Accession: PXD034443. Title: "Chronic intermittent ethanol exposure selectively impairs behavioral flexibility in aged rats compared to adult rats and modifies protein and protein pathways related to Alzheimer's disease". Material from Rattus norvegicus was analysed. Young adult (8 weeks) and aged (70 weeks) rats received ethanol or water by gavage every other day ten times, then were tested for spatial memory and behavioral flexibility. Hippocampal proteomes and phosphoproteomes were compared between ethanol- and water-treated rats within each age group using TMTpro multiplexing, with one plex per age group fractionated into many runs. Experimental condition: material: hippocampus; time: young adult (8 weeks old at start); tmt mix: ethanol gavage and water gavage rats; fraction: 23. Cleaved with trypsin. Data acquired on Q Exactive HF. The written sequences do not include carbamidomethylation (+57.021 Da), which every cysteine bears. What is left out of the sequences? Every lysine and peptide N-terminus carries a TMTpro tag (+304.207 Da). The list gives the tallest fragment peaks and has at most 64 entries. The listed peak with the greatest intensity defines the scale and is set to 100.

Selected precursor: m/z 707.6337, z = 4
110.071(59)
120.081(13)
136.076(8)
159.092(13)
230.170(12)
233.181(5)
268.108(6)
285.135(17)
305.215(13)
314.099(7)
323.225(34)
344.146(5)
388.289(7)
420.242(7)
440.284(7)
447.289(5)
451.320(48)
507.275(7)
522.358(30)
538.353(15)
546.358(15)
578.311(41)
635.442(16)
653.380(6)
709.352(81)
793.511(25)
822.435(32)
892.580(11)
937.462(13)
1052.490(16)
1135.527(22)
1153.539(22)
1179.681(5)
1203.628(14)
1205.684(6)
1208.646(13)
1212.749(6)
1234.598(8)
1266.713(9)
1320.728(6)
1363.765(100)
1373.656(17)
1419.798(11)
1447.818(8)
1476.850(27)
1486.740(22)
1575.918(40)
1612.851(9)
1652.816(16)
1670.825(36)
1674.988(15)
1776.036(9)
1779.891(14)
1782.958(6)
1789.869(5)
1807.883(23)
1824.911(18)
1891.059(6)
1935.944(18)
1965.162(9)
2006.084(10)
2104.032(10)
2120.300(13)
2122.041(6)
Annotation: none made
Best candidate: unassigned
Neutral mass: 2826.506 Da